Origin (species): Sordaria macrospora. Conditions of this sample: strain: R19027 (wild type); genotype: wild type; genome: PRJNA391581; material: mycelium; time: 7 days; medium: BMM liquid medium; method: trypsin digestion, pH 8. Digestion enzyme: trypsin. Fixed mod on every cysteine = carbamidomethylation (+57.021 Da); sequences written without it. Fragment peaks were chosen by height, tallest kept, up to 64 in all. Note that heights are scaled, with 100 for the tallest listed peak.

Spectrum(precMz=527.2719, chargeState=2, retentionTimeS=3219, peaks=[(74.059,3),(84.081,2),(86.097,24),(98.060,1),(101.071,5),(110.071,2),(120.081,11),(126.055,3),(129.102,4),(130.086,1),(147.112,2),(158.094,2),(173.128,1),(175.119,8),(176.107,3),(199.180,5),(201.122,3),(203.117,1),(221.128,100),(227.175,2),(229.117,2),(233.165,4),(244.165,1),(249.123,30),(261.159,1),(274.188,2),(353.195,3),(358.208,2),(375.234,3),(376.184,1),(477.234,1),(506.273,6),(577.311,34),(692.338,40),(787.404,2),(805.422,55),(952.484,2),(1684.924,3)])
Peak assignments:
| m/z | ion |
|---|---|
| 175.119 | y1 |
| 274.188 | y2 |
| 375.234 | y3 |
| 506.273 | y4 |
| 577.311 | y5 |
| 692.338 | y6 |
| 805.422 | y7 |
| 952.484 | y8 |
| 249.123 | b2 |
| 477.234 | b4 |
| 158.094 | y1-NH3 |
| 358.208 | y3-NH3 |
| 787.404 | y7-H2O |
| 74.059 | a1 |
| 221.128 | a2 |
| 173.128 | internal TV-CO |
| 201.122 | internal TV |
| 229.117 | internal LD |
| 233.165 | internal FL-CO |
| 261.159 | internal FL |
| 376.184 | internal FLD |
| 86.097 | imm L/I |
| 120.081 | imm F |
Proposed peptide: TFLDAMTVR (firm, 99%)
PTMs: none
Explained intensity: 90%
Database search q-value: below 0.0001